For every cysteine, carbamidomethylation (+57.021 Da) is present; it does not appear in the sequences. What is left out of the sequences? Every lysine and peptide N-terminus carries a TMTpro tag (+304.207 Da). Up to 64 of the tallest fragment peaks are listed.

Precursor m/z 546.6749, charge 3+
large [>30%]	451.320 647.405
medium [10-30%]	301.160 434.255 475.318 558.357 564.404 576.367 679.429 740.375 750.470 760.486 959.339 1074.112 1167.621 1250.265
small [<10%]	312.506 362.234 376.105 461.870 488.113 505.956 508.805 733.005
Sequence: GITALQADIK
How sure: 0.99
Mods: only the fixed ones | Chemical formula: C61[13C]14H130N14[15N]4O21 | Calculated mass: 1637.0009 Da | Intensity explained: 62% | Bonds covered: 9 of 9 | Protein match: Polyribonucleotide nucleotidyltransferase 1, mitochondrial (PNPT1, Q8TCS8) | Position in protein: 553-562 | Taxon: Homo sapiens
Peak identities:
mz,ion
362.234,b1
451.320,y1
475.318,b2
558.357,b3-H2O
564.404,y2
576.367,b3
647.405,b4
679.429,y3
750.470,y4
760.486,b5

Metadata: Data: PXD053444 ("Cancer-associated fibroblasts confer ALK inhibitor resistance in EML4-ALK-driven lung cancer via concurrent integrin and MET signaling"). Sample organism: Homo sapiens. Sample details: run type: fraction series; extract: whole proteome (no phospho-enrichment); tmt channels: vehicle (DMSO) or ALK inhibitor (AL1), monoculture or coculture with fibroblasts, 4 replicates each; fraction: 18. Digestion was done with trypsin. The instrument in this experiment was Q Exactive.